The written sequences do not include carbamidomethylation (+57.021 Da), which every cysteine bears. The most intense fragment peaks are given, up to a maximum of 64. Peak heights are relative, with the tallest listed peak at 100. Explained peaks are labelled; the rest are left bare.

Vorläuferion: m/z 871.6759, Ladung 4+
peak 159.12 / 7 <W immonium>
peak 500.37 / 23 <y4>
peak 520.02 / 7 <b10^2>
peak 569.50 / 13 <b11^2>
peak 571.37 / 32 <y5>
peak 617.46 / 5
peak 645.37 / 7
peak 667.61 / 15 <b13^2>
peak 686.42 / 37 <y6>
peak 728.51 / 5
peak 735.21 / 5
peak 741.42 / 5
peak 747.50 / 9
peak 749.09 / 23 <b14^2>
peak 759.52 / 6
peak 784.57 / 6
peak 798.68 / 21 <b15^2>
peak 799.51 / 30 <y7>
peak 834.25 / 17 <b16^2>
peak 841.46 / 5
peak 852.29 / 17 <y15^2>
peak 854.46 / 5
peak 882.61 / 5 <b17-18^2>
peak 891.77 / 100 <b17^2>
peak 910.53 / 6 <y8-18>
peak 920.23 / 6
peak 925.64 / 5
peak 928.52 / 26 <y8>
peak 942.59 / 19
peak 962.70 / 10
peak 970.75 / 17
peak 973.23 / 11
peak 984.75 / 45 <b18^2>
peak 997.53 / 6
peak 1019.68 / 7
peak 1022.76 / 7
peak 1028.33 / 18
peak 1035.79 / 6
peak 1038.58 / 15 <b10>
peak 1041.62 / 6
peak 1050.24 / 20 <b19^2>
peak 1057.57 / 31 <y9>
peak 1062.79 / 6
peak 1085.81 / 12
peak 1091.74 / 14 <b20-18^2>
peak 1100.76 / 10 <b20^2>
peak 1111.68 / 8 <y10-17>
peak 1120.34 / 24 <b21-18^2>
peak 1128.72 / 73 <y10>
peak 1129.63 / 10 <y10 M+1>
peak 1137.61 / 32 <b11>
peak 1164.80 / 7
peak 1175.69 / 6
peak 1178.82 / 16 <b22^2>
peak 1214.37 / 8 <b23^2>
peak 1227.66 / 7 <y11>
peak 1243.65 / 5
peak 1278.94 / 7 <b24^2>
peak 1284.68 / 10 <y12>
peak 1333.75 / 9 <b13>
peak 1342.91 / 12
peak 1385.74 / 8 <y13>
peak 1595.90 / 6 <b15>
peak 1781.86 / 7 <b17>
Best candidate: DSAAIATRHDVPVYVADWMTGVAEEIDAPVER (prob. 0.99)
PTMs: none

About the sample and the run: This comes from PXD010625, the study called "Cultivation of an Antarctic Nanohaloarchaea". The sample: run type: fraction series; organism: Candidatus Nanohaloarchaeum antarcticus with Halorubrum lacusprofundi (enrichment co-culture); material: cells (whole cell protein extract); extract: SDS-PAGE gel slice, in-gel trypsin digest; fraction: gel slice below 52 kDa. The proteins had been digested by trypsin. Acquisition was done on Orbitrap Fusion Lumos. Expect fragment mass errors of up to 0.5 m/z.